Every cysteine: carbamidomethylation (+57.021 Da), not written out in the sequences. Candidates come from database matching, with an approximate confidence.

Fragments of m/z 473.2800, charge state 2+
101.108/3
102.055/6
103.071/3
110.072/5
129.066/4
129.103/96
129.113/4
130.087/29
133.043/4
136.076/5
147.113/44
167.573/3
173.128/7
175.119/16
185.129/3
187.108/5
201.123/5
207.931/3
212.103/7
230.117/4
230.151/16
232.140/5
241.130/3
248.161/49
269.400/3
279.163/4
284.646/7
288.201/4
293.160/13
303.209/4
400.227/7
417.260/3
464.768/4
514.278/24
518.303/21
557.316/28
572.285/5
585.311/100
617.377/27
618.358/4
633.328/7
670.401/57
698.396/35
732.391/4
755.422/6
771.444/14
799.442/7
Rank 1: TRAANAITK (confidence 90%)
Modifications: none
Error: +5.4 ppm
Measured neutral mass: 944.545 Da
Order not shown by the fragments: T1-A4
Peak labels:
101.108: immonium K
129.103: y1-H2O
129.113: immonium R
130.087: y1-NH3
147.113: y1
185.129: internal AI
230.151: y2-H2O
241.130: b2-NH3
248.161: y2
284.646: b6-NH3++
293.160: b6++
400.227: b4
464.768: prec-NH3++
514.278: b5
557.316: a6
585.311: b6
670.401: a7
698.396: b7
771.444: a8
799.442: b8

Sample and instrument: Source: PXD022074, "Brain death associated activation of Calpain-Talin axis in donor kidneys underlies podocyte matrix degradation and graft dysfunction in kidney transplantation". Sampled organism(s): Homo sapiens. Conditions of this sample: run type: fraction series; material: kidney cortex biopsy, pooled; fraction: gel slice 15. Proteolytic enzyme: trypsin. Instrument used: Q Exactive HF.